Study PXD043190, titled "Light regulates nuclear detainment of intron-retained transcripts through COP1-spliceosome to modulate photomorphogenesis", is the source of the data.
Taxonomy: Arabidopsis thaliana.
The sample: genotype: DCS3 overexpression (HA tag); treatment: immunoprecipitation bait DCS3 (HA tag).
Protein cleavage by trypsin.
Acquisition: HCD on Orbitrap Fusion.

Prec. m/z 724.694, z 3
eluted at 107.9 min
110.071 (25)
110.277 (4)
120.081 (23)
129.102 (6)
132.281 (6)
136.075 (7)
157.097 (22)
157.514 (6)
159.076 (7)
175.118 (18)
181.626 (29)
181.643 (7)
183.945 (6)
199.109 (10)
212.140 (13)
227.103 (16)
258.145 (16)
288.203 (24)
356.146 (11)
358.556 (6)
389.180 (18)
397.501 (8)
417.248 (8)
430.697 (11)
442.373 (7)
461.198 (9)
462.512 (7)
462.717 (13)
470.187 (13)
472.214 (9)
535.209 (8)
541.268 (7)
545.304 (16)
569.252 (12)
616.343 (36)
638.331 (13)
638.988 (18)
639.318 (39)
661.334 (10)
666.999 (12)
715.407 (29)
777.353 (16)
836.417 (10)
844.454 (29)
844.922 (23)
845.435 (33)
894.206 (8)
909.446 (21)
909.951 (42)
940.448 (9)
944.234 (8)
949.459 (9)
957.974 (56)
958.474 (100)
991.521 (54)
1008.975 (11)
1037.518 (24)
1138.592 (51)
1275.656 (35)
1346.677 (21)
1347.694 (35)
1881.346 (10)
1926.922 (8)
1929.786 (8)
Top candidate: VGTPEENVAHFFEVAQEIR
Confidence: 99%
Alternative assignments: nothing close
Mods: none | Chemical formula: C97H146N26O31 | Monoisotopic mass: 2171.0647 Da | Cleavages seen: 15 of 18
Peak assignments: imm. H = 110.071, imm. F = 120.081, a2 = 129.102, b2 = 157.097, internal GT = 159.076, y1 = 175.118, internal TP = 199.109, internal PE = 227.103, b3 = 258.145, y2 = 288.203, internal PEE = 356.146, y3 = 417.248, internal PEEN = 470.187, y4 = 545.304, y5 = 616.343, y10²⁺ = 638.331, y16³⁺ = 638.988, y16³⁺ 13C = 639.318, y6 = 715.407, y14-NH3²⁺ = 836.417, y7 = 844.454, y14²⁺ = 844.922, y15²⁺ = 909.446, y15²⁺ 13C = 909.951, y16-NH3²⁺ = 949.459, y16²⁺ = 957.974, y16²⁺ 13C = 958.474, y8 = 991.521, y9 = 1138.592, y10 = 1275.656, y11 = 1346.677